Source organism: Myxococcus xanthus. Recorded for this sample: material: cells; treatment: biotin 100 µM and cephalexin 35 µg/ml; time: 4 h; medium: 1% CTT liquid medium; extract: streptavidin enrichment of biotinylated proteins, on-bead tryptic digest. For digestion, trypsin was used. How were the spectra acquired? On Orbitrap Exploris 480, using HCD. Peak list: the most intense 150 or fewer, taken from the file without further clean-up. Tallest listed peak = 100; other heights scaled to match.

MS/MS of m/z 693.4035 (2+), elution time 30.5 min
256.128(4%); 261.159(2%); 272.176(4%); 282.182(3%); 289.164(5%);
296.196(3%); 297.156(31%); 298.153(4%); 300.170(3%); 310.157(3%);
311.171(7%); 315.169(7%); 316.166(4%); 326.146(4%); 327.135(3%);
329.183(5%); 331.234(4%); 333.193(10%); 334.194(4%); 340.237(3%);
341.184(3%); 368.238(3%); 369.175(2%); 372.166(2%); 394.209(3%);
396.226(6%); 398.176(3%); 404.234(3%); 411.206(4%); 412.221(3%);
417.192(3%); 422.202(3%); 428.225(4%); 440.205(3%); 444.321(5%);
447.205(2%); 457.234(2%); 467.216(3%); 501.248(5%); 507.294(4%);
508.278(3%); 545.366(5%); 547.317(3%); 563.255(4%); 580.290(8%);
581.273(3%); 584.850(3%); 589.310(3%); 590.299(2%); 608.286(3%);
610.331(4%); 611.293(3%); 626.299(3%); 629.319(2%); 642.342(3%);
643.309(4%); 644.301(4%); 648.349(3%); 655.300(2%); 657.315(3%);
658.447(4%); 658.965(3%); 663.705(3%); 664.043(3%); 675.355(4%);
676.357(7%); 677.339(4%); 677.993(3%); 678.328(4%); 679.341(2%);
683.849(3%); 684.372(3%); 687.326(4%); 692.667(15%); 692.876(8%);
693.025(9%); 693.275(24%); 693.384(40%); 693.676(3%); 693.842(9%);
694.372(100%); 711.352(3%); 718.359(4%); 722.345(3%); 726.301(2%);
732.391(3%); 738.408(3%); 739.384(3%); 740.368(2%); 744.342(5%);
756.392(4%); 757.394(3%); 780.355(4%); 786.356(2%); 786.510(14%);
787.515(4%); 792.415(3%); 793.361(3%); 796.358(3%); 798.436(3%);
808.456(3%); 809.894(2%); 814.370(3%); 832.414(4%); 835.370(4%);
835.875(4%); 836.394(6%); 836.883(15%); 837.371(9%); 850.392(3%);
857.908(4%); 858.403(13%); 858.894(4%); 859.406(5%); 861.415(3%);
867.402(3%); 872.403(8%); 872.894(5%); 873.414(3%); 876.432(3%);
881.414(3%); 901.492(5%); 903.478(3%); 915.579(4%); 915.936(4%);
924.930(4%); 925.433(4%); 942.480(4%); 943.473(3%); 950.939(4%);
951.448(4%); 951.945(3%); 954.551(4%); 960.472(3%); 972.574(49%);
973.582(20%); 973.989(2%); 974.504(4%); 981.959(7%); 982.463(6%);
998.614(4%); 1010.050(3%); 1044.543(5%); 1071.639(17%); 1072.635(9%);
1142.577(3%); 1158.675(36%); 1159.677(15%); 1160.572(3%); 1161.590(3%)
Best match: NLSVGEGALTLLAK
Certainty: very strong
Could also be: none
Molecular formula: C61H108N16O20
Theoretical neutral mass: 1384.7926 Da
Precursor mass error: -0.1 ppm
Matched intensity: 26%
Backbone bonds with an ion: 9 of 13
Source protein: Replication-associated recombination protein A (MXAN_2846, Q1D8G6)
Location: 194-207
Taxon: Myxococcus xanthus
Precursor neutral mass: 1384.792 Da
Assigned peaks: b3-H2O (297.156), b3 (315.169), y3 (331.234), b4-H2O (396.226), y4 (444.321), y5 (545.366), b7 (657.315), y6 (658.447), y8 (786.510), y8+i (787.515), b10 (942.480), y10-H2O (954.551), y10 (972.574), y10+i (973.582), y11 (1071.639), y11+i (1072.635), y12 (1158.675), y12+i (1159.677)